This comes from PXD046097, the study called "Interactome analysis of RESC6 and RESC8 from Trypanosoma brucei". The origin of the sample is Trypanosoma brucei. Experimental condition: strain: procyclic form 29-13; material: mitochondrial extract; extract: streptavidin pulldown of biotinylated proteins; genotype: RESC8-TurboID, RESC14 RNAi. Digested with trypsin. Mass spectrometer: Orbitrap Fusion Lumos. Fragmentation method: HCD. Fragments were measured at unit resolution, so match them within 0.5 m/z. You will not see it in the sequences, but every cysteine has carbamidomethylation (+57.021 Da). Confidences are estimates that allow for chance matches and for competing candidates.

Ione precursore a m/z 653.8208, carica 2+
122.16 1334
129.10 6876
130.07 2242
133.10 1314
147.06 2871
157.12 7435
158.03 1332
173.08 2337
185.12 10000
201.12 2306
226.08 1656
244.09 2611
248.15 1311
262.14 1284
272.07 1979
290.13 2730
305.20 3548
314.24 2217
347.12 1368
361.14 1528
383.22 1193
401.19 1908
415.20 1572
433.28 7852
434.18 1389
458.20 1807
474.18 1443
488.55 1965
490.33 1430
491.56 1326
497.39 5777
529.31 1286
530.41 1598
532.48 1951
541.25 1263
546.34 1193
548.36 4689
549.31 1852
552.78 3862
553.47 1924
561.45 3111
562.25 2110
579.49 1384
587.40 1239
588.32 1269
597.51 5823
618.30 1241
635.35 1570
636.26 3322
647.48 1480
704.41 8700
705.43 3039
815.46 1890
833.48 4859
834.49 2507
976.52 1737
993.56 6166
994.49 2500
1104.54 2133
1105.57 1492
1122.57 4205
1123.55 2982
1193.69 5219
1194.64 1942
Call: IAECEGVDKGTK, firm, 99%
Monoisotopic mass: 1305.6235 Da; Mass error: +2.7 ppm; Observed mass: 1305.627 Da; Order taken from the database: none
Marked peaks: 129.10 [y1-H2O]; 147.06 [y1]; 157.12 [a2]; 185.12 [b2]; 248.15 [y2]; 305.20 [y3]; 314.24 [b3]; 433.28 [y4]; 434.18 [y4 M+1]; 474.18 [b4]; 497.39 [y9++]; 530.41 [b10++ or y5-H2O]; 548.36 [y5]; 549.31 [y5 M+1]; 597.51 [y11++]; 647.48 [y6]; 704.41 [y7]; 705.43 [y7 M+1]; 815.46 [y8-H2O]; 833.48 [y8]; 834.49 [y8 M+1]; 993.56 [y9]; 994.49 [y9 M+1]; 1104.54 [y10-H2O]; 1105.57 [y10-H2O M+1]; 1122.57 [y10]; 1123.55 [y10 M+1]; 1193.69 [y11]; 1194.64 [y11 M+1]